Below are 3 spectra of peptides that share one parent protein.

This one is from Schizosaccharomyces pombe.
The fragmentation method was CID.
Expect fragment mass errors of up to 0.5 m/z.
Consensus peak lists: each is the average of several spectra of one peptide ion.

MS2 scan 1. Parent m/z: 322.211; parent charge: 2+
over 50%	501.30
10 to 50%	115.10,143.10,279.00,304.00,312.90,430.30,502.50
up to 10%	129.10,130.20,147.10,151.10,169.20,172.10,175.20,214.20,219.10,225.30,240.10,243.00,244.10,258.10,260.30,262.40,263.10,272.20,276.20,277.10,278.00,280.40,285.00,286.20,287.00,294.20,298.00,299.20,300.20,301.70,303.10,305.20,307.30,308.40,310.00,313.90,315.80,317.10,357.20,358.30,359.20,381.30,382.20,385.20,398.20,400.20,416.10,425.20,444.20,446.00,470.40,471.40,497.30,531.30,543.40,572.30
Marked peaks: 147.10 (y1 +K), 430.30 (y4 +LGI), 501.30 (y5 +A), 572.30 (y6 +A), 143.10 (b2 +AA), 214.20 (b3 +A), 497.30 (b6 +LGI), 129.10 (y1-H2O), 115.10 (a2)
Candidates, best first: {"AAALGIK": "high"}

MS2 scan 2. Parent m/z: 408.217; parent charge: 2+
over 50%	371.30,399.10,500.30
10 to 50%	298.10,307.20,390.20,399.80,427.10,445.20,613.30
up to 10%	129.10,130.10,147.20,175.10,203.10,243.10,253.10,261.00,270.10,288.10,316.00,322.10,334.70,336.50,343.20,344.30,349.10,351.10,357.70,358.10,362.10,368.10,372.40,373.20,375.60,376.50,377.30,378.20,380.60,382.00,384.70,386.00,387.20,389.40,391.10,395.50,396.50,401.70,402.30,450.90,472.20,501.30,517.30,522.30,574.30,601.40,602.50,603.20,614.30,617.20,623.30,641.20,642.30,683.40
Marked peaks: 371.30 (y3 +PVR), 500.30 (y4 +E), 613.30 (y5 +I), 307.20 (y5 2+), 203.10 (b2 +DS), 445.20 (b4 +IE), 683.40 (y6-NH3), 298.10 (b3-H2O), 427.10 (b4-H2O), 623.30 (b6-H2O), 288.10 (a3), 175.10 (y1 or a2), 399.10 (p-H2O 2+), 372.40 (y3 isotope), 501.30 (y4 isotope), 614.30 (y5 isotope)
Candidates, best first: {"DSIEPVR": "high"}

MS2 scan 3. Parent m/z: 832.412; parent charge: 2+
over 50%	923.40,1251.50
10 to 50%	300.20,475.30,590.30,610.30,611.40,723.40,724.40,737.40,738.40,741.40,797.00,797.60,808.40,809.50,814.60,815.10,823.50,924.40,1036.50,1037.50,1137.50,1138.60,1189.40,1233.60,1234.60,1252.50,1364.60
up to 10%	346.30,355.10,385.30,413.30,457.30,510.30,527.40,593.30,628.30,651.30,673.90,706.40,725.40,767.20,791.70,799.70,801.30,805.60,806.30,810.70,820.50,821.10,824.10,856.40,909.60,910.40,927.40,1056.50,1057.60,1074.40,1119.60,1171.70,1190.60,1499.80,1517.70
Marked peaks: 346.30 (y3 +AQK), 475.30 (y4 +E), 590.30 (y5 +D), 737.40 (y6 +F), 808.40 (y7 +A), 923.40 (y8 +D), 1036.50 (y9 +L), 1137.50 (y10 +T), 1251.50 (y11 +N), 1364.60 (y12 +I), 300.20 (b3 +IGE), 413.30 (b4 +I), 527.40 (b5 +N), 628.30 (b6 +T), 741.40 (b7 +L), 856.40 (b8 +D), 927.40 (b9 +A), 1517.70 (b14), 457.30 (y4-H2O), 1119.60 (y10-H2O), 1233.60 (y11-H2O), 673.90 (y12-H2O 2+), 510.30 (b5-NH3), 610.30 (b6-H2O), 611.40 (b6-NH3), 723.40 (b7-H2O), 909.60 (b9-H2O), 1056.50 (b10-H2O), 1171.70 (b11-H2O), 1499.80 (b14-H2O), 385.30 (a4), 823.50 (p-H2O 2+), 738.40 (y6 isotope), 809.50 (y7 isotope), 924.40 (y8 isotope), 1037.50 (y9 isotope), 1138.60 (y10 isotope), 1252.50 (y11 isotope)
Candidates, best first: {"IGEINTLDAFDEAQK": "high"}

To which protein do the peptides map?
Intracellular protein transport protein uso1 (uso1, Q09857).

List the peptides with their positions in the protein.
AAALGIK (42-48), DSIEPVR (170-176), IGEINTLDAFDEAQK (620-634).

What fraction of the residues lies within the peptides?
29 of 1067 residues covered (3%).